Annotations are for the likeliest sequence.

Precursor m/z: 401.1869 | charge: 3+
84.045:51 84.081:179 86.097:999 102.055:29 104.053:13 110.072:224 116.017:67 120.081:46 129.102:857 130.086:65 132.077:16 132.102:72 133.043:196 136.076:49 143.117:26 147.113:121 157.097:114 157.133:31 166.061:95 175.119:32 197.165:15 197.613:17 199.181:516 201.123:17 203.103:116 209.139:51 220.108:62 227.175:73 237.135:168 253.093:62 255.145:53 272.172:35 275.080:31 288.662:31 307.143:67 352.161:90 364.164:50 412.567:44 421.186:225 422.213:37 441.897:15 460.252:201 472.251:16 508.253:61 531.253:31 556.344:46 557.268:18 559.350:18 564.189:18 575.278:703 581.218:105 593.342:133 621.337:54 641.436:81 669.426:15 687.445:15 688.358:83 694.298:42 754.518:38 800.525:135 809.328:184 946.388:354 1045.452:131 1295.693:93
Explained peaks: y(1) +K 147.11; y(2) +C[Carbamidomethyl] 307.14; y(3) +G 364.16; y(4) +G 421.19; y(5) +C[Carbamidomethyl] 581.22; y(6) +L 694.30; y(7) +D 809.33; y(8) +H 946.39; y(9) +V 1045.45; b(2) +GV 157.10; b(5) +VHD 508.25; b(6) +L 621.34; y(1)-NH3 130.09; y(5)-NH3 564.19; a(2) 129.10; a(6) 593.34; int VH-CO 209.14; int VH 237.14; int HD 253.09; int C[Carbamidomethyl]GG 275.08; int VHD 352.16; immonium K-NH3 84.08; immonium L/I 86.10; immonium H 110.07; immonium C(cam) 133.04
Rank 1: GVVHDLC[Carbamidomethyl]GGC[Carbamidomethyl]K [confident]
Modified residues: carbamidomethylation on C7 and carbamidomethylation on C10; Calculated mass: 1200.5380 Da; Intensity explained: 60%; Cleavages seen: 9 of 10; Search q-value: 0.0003; From protein: Chitin-binding type-2 domain-containing protein (NEMVEDRAFT_v1g210732, A7SDU4)

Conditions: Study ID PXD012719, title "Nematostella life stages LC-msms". Taxonomy: Nematostella vectensis. The sample was digested using trypsin. Recorded on Q Exactive. These are deconvoluted peaks, so an ion of higher charge, the precursor included, can appear at its 1+ m/z.